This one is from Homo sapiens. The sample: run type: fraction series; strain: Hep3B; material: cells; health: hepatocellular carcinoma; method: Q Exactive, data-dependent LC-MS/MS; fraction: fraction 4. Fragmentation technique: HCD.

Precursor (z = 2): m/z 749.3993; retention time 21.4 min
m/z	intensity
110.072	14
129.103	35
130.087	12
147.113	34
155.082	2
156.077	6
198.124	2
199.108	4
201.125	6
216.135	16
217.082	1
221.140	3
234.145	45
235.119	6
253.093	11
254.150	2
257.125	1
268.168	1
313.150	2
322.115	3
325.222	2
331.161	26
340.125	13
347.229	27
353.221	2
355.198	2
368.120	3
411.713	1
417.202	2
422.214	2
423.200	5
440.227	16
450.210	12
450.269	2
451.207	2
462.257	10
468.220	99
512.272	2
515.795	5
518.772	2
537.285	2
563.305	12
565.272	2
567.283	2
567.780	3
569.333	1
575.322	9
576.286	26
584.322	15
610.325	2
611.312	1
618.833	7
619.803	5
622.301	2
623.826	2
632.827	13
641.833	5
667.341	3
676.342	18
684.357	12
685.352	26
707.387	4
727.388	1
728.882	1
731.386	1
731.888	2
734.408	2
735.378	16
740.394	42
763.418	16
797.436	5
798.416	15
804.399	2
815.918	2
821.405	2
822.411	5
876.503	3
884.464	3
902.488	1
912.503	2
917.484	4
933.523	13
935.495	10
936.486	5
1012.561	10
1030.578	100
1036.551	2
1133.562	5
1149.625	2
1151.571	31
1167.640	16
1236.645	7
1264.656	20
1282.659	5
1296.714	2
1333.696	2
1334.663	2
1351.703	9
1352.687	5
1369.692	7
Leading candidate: KSDHPGISITDLSK
Conf.: confident
Modified residues: none
Calculated mass: 1496.7835 Da
Precursor error: +0.4 ppm
Intensity explained: 88%
Bonds covered: 13 of 13
Species: Homo sapiens
Matched peaks: y1 at 147.113 | y2 at 234.145 | y3 at 347.229 | y4 at 462.257 | y5 at 563.305 | y7 at 763.418 | y8 at 876.503 | y9 at 933.523 | y10 at 1030.578 | y10^2+ at 515.795 | y11 at 1167.640 | y11^2+ at 584.322 | y12 at 1282.659 | y12^2+ at 641.833 | y13 at 1369.692 | y13^2+ at 685.352 | b2 at 216.135 | b3 at 331.161 | b4 at 468.220 | b5 at 565.272 | b6 at 622.301 | b7 at 735.378 | b8 at 822.411 | b8^2+ at 411.713 | b9 at 935.495 | b10 at 1036.551 | b10^2+ at 518.772 | b11 at 1151.571 | b11^2+ at 576.286 | b12 at 1264.656 | b12^2+ at 632.827 | b13 at 1351.703 | b13^2+ at 676.342 | y1-H2O at 129.103 | y1-NH3 at 130.087 | y10-H2O at 1012.561 | y11-H2O at 1149.625 | y11-H2O^2+ at 575.322 | y13-NH3 at 1352.687 | b2-H2O at 198.124 | b2-NH3 at 199.108 | b3-H2O at 313.150 | b4-H2O at 450.210 | b8-H2O at 804.399 | b9-H2O at 917.484 | b11-H2O at 1133.562 | b11-H2O^2+ at 567.283 | b11-NH3^2+ at 567.780 | b12-H2O^2+ at 623.826 | b13-NH3 at 1334.663 | b13-H2O^2+ at 667.341 | a4 at 440.227 | a7 at 707.387 | precursor-H2O^2+ at 740.394 | internal PG at 155.082 | internal IS at 201.125 | internal TD at 217.082 | internal HP at 235.119 | internal DH at 253.093 | internal PGI at 268.168 | internal SDH-H2O at 322.115 | internal SDH at 340.125 | internal PGIS at 355.198 | internal PGISIT at 569.333 | imm. H at 110.072